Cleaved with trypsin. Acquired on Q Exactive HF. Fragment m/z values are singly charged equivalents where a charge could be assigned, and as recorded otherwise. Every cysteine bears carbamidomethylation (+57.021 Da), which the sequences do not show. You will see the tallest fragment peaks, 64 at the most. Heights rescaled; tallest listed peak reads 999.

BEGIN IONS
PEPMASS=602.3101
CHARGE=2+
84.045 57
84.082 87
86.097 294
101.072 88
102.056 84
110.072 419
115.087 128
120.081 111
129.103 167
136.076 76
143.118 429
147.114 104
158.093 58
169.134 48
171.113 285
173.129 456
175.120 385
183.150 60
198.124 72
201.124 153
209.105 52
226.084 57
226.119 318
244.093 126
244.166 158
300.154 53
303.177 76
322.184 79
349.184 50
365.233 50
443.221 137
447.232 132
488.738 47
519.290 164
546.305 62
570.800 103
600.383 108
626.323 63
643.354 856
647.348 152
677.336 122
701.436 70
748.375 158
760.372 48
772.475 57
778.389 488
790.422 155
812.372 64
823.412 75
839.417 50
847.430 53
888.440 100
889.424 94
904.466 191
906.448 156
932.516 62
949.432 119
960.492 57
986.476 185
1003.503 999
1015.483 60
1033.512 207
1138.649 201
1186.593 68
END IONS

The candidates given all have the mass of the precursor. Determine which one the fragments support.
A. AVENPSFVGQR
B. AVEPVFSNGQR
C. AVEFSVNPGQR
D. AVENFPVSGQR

Choice D, AVENFPVSGQR. Match counts for b and y ions: 7 for A, 7 for B, 7 for C and 11 for D.

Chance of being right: 0.99
Interpreted peaks:
84.045,imm E-18
101.072,imm Q
102.056,imm E
120.081,imm F
143.118,a2
158.093,y1-17
171.113,b2
175.120,y1
300.154,b3
303.177,y2
322.184,y6(2+)
447.232,y4
546.305,y5
626.323,y6-17
643.354,y6
790.422,y7
904.466,y8
1033.512,y9